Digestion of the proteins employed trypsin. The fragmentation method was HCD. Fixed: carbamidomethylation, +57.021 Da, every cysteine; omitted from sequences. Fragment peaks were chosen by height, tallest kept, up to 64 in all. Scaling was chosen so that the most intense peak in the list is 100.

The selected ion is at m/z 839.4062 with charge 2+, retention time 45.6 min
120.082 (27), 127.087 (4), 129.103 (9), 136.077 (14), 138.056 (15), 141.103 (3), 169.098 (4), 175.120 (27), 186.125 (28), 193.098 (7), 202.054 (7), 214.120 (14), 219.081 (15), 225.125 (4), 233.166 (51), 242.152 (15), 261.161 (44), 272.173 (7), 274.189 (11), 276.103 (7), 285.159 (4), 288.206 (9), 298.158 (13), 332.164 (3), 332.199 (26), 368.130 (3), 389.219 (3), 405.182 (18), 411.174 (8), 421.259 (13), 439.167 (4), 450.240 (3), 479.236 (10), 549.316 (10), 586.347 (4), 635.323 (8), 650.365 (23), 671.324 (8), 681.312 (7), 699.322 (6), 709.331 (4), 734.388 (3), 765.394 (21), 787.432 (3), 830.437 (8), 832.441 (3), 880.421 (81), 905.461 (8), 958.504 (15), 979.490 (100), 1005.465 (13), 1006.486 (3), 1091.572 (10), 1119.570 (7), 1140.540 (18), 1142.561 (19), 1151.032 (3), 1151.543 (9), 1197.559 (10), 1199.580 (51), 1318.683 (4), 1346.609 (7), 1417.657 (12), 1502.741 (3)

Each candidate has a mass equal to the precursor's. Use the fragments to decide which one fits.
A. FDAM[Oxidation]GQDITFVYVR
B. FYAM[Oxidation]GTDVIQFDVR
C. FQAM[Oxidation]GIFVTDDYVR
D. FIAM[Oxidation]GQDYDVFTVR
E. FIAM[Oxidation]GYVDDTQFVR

Candidate E: FIAM[Oxidation]GYVDDTQFVR.

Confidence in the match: very high
Fragment assignments:
F immonium 120.082
Y immonium 136.077
y1 175.120
internal-AM[Oxidation] 219.081
a2 233.166
b2 261.161
y2 274.189
internal-AM[Oxidation]G 276.103
internal-IAM[Oxidation] 332.164
b3 332.199
internal-M[Oxidation]GY 368.130
y3 421.259
internal-AM[Oxidation]GY 439.167
b4 479.236
y4 549.316
b6-64 635.323
y5 650.365
a6 671.324
b6-18 681.312
b6 699.322
y12(2+) 709.331
b7-64 734.388
y6 765.394
y7 880.421
y8 979.490
y9 1142.561
y10 1199.580
y11 1346.609
y12 1417.657